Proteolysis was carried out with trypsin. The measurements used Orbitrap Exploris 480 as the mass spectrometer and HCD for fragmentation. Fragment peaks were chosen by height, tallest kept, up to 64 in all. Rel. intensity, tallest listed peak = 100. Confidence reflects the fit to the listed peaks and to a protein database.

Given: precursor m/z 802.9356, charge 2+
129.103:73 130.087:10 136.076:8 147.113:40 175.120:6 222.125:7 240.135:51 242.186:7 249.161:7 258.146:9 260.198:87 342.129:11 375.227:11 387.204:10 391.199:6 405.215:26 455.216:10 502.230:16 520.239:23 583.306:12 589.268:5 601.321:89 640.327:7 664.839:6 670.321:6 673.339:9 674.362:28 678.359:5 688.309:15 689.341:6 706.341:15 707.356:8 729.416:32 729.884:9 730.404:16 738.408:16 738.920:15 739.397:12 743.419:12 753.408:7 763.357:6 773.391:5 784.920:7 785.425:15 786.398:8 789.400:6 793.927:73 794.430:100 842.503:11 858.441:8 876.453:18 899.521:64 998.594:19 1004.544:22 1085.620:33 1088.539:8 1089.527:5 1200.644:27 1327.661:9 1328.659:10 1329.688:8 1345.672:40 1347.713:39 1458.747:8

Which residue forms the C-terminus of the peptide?
The residue is lysine (K).

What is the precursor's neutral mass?
Using (m/z − 1.00728) × 2, the mass is 1603.857 Da.

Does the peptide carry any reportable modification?
No, there is none to report.

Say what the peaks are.
  147.113 y1 +K
  260.198 y2 +I
  375.227 y3 +D
  601.321 y5 +PE
  729.416 y6 +K
  842.503 y7 +L
  899.521 y8 +G
  998.594 y9 +V
  1085.620 y10 +S
  1200.644 y11 +D
  1347.713 y12 +F
  674.362 y12^2+
  738.408 y13^2+ +K
  258.146 b2 +EK
  405.215 b3 +F
  520.239 b4 +D
  706.341 b6 +SV
  763.357 b7 +G
  876.453 b8 +L
  1004.544 b9 +K
  1345.672 b12 +PED
  673.339 b12^2+
  1458.747 b13 +I
  729.884 b13^2+
  129.103 y1-18
  130.087 y1-17
  242.186 y2-18
  583.306 y5-18
  1329.688 y12-18
  240.135 b2-18
  387.204 b3-18
  502.230 b4-18
  589.268 b5-18
  858.441 b8-18
  1327.661 b12-18
  1328.659 b12-17
  793.927 parent-18^2+
  794.430 parent-17^2+
  342.129 int PED
  391.199 int KFD
  455.216 int PEDI

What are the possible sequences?
EKFDSVGLKPEDIK
Confidence in the match: high, 99%

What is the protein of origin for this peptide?
Coenzyme F390 synthetase (ftsA-2, Q6M0V8, Methanococcus maripaludis), residues 38 to 51.